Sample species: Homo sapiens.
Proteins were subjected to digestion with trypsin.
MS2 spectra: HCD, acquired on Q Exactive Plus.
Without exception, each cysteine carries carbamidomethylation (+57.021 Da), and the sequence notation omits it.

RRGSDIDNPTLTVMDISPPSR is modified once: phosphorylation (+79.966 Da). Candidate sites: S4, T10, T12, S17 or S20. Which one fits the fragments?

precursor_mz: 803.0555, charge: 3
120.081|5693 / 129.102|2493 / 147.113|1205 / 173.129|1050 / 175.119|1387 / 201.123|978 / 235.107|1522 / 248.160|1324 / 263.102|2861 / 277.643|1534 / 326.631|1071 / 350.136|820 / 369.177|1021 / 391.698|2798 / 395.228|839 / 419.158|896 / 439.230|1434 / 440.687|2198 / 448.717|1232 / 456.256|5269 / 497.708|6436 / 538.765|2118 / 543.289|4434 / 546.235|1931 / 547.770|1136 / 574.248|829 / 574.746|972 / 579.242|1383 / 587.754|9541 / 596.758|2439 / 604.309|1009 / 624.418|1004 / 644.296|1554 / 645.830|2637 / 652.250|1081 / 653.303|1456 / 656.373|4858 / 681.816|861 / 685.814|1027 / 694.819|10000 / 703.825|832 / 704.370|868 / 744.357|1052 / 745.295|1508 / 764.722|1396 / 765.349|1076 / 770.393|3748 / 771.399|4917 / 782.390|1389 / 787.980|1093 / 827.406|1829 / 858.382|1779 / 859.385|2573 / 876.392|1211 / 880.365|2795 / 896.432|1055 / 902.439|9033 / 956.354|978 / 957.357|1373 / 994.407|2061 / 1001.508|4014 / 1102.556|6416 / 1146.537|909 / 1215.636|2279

b7++ at 440.687, b8++ at 497.708 and b7 at 880.365 will fit S4 but will not fit T10. Judged by b8++ at 497.708, b7 at 880.365 and y10 at 1102.556, the fit is to S4 and not to T12. The site that agrees with b8++ at 497.708, y8 at 902.439 and y10 at 1102.556 is S4 and not S17. The modification is on S4: RRGS(ph)DIDNPTLTVMDISPPSR.

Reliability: near certain, 99%
Peaks accounted for: {"b12-H2O++": 694.819, "b10-H2O++": 587.754, "y8": 902.439, "b8++": 497.708, "y10": 1102.556, "y4": 456.256, "y7": 771.399, "y6": 656.373, "y5": 543.289, "y9": 1001.508, "precursor-H3PO4+++": 770.393, "b7-H3PO4++": 391.698, "b7": 880.365, "b10++": 596.758, "y11": 1215.636, "b7++": 440.687, "b8": 994.407, "b9++": 546.235, "b15-H3PO4++": 827.406, "b11-H2O++": 644.296, "b5-H3PO4++": 277.643, "b11++": 653.303, "y4-NH3": 439.230, "b7-H3PO4": 782.390, "y1": 175.119, "b8-H3PO4++": 448.717, "b15++": 876.392, "b10-H3PO4++": 547.770, "b5": 652.250, "b5++": 326.631, "b8-H3PO4": 896.432, "b13-H2O++": 744.357, "internal-TV-CO": 173.129, "internal-SPPS": 369.177, "b11-H3PO4++": 604.309, "internal-TV": 201.123, "b13-H3PO4++": 704.370, "internal-ISPP": 395.228, "b12++": 703.825}